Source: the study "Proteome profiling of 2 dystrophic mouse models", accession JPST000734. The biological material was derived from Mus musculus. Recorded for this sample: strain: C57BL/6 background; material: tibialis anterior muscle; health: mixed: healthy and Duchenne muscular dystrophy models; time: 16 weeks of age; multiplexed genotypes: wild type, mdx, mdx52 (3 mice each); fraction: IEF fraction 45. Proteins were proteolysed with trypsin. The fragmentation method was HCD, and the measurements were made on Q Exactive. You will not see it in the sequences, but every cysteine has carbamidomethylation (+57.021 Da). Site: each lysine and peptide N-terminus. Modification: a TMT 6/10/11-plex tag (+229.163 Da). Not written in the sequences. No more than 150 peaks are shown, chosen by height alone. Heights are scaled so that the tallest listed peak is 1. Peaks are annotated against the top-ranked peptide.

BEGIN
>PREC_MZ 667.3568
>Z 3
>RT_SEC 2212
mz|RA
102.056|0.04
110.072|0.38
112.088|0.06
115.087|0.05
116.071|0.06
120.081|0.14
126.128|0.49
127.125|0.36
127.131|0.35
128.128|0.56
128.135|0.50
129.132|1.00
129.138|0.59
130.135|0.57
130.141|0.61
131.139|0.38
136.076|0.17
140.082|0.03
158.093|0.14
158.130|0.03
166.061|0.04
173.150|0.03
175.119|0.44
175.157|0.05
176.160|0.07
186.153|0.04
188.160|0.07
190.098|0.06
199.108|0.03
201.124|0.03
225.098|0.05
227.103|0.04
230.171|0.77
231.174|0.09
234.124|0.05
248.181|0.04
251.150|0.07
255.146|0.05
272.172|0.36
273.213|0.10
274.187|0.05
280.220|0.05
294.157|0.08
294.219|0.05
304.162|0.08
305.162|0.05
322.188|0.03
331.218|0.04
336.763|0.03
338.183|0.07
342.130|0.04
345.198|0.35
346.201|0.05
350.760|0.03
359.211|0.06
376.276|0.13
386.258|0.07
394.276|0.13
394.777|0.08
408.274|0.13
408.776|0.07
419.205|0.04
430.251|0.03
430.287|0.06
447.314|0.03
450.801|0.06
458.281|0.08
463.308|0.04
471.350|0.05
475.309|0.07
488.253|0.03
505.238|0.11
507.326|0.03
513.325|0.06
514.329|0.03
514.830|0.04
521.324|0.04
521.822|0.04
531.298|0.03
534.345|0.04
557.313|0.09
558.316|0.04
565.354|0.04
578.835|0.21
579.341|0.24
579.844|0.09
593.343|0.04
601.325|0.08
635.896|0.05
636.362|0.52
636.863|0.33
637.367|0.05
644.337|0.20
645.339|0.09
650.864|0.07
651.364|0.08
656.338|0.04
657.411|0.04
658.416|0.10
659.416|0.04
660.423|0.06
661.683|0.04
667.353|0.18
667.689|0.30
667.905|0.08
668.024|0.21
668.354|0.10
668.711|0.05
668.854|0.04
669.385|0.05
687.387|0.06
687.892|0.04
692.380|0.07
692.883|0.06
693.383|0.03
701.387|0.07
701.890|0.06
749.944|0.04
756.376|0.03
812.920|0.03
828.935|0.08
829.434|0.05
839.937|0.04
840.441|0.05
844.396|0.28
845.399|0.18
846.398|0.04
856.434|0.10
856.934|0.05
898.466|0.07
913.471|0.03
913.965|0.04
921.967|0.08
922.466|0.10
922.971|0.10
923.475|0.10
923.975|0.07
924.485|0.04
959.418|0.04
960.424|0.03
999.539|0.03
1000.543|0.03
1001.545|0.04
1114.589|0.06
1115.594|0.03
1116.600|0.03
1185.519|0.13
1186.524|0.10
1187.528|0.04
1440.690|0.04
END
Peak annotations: 102.056 -> Imm-E; 112.088 -> Imm-R-17; 120.081 -> Imm-F; 126.128 -> reporter; 127.125 -> reporter; 127.131 -> reporter; 128.128 -> reporter; 128.135 -> reporter; 129.132 -> reporter; 129.138 -> reporter; 130.135 -> reporter; 130.141 -> reporter; 131.139 -> reporter; 136.076 -> Imm-Y; 158.093 -> y1-17; 175.119 -> y1; 230.171 -> intact tag; 231.174 -> intact tag M+1; 322.188 -> y2; 342.130 -> internal PED; 345.198 -> b1; 346.201 -> b1 M+1; 408.274 -> b3(2+); 408.776 -> b3(2+) M+1; 419.205 -> y3-17; 430.287 -> a2; 458.281 -> b2; 521.324 -> b5(2+); 521.822 -> b5(2+) M+1; 578.835 -> b6(2+); 579.341 -> b6(2+) M+1; 579.844 -> b6(2+) M+2; 650.864 -> b8(2+); 651.364 -> b8(2+) M+1; 661.683 -> precursor-17(3+); 667.353 -> precursor(3+); 667.689 -> precursor(3+) M+1; 668.024 -> precursor(3+) M+2; 668.354 -> precursor(3+) M+3; 692.380 -> b9-18(2+); 692.883 -> b9-18(2+) M+1; 693.383 -> b9-18(2+) M+2; 701.387 -> b9(2+); 701.890 -> b9(2+) M+1; 839.937 -> b11(2+); 840.441 -> b11(2+) M+1; 844.396 -> y7; 845.399 -> y7 M+1; 846.398 -> y7 M+2; 913.471 -> b12(2+); 913.965 -> b12(2+) M+1; 959.418 -> y8; 960.424 -> y8 M+1; 1185.519 -> y10; 1186.524 -> y10 M+1; 1187.528 -> y10 M+2
Proposed peptides: {"DLKPEDSGTYNFR": 0.99}
Modifications: only the fixed ones; Elemental formula: C83[13C]8H140N20[15N]2O28; Calculated mass: 1999.0417 Da; Precursor error: +3.5 ppm; Matched intensity: 62%; Bonds covered: 9 of 12; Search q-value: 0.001; Organism: Mus musculus; Stretches of unproven order: P4-E5, S7-G8, Y10-N11